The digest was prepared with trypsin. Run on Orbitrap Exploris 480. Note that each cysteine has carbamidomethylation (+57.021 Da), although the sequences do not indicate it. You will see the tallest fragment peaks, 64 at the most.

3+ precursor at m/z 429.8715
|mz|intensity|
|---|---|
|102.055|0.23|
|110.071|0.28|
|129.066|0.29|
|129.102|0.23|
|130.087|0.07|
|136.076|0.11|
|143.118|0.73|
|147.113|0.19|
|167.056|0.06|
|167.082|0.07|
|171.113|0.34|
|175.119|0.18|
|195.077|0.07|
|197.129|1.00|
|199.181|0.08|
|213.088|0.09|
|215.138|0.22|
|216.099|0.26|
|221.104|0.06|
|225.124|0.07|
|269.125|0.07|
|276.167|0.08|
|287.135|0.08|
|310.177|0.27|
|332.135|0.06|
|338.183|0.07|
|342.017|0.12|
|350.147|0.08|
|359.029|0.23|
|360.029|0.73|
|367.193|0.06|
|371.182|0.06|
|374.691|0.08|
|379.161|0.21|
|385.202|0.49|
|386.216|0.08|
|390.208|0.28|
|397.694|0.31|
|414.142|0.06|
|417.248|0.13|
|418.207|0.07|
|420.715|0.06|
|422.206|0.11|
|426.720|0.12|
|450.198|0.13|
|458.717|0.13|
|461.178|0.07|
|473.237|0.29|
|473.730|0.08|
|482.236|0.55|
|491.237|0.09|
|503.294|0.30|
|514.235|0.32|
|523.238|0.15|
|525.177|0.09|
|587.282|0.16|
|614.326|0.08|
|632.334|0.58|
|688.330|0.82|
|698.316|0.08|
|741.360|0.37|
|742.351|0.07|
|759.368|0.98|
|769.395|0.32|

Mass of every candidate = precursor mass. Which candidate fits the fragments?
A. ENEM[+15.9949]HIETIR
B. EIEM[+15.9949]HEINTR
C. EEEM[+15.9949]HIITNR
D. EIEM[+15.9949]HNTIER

(B)
b and y ions with a match: 1 for A, 9 for B, 3 for C and 7 for D.

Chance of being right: 0.99
Peak annotations:
a1	102.055
Imm-H	110.071
y1	175.119
a2	215.138
b2-H2O	225.124
y2	276.167
y6^2	385.202
y3	390.208
internal EM[+15.9949]H	414.142
y7-CH4SO^2	426.720
y7-NH3^2	450.198
y7^2	458.717
y8-CH4SO^2	491.237
y4	503.294
y8-H2O^2	514.235
y8^2	523.238
y5-H2O	614.326
y5	632.334
y6	769.395
Further peaks fit a co-eluting peptide: VATNYYK/2 at m/z 429.72, with y1 147.113, b2 171.113, y2 310.177, y3 473.237, y4 587.282, y5 688.330, y6 759.368